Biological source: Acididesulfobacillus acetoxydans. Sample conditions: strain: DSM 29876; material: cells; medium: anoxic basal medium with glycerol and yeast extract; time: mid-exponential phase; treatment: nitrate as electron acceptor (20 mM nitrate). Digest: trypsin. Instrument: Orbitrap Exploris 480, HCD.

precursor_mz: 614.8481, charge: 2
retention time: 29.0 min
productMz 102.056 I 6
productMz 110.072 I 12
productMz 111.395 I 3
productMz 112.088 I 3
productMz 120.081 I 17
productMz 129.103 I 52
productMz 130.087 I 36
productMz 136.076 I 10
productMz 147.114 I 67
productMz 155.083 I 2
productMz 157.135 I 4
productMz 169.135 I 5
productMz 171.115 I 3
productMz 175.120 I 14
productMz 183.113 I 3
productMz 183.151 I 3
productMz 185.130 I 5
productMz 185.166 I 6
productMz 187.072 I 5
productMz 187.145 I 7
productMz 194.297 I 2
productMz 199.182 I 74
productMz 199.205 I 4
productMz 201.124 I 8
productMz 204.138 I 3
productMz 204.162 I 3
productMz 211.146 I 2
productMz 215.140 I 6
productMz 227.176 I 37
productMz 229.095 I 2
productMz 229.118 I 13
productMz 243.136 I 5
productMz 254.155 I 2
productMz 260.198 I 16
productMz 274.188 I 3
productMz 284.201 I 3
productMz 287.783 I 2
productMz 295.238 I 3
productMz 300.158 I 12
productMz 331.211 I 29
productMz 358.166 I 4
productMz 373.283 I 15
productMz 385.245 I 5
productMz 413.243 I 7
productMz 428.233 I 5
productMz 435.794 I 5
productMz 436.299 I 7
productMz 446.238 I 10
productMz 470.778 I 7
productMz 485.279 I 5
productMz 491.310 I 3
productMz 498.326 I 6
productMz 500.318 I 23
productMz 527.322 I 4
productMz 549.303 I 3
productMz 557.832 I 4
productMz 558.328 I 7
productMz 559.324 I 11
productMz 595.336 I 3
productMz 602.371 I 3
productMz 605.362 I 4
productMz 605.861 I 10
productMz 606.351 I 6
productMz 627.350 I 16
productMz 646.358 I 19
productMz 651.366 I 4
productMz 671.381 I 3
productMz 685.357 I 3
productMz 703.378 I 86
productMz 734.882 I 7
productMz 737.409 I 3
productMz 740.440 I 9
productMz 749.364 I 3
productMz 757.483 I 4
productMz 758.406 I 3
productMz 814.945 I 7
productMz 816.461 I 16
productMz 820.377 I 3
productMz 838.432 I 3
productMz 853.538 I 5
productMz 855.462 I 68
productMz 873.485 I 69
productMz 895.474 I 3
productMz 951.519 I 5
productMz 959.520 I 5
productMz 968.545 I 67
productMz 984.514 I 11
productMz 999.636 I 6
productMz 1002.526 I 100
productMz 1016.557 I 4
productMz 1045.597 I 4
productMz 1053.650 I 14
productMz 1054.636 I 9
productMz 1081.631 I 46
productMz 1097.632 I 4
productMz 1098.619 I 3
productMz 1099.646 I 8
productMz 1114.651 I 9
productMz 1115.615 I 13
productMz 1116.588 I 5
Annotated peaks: E immonium at 102.06 | R-NH3 immonium at 112.09 | int(GL) at 171.12 | y1 at 175.12 | int(SL-H2O) at 183.11 | int(EG) at 187.07 | a2 at 199.18 | int(SL) at 201.12 | int(LE-CO) at 215.14 | b2 at 227.18 | int(LE) at 243.14 | y2 at 274.19 | int(LEG) at 300.16 | y3 at 331.21 | a4 at 385.25 | b4 at 413.24 | y4-H2O at 428.23 | y4 at 446.24 | y11-H2O²⁺ at 549.30 | y5 at 559.32 | y6 at 646.36 | y7 at 703.38 | y8 at 816.46 | y9 at 873.49 | y10-H2O at 984.51 | y10 at 1002.53 | y11 at 1115.62
Suggested sequence: LLEGLGSLDGVR, 90%
Modified residues: none
Chemical formula: C53H93N15O18
Calculated mass: 1227.6823 Da
Error: -0.5 ppm
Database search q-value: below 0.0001
Neutral mass: 1227.682 Da
Residues the ladder does not order: none
Another precursor seems to contribute: LDELRLDLLK, 2+, precursor 614.37. Ions: y1 at 147.11 | b2 at 229.12 | y2 at 260.20 | b3 at 358.17 | y3 at 373.28 | b5 at 627.35 | b6 at 740.44 | b7 at 855.46 | b8 at 968.55 | b9 at 1081.63 | y9 at 1114.65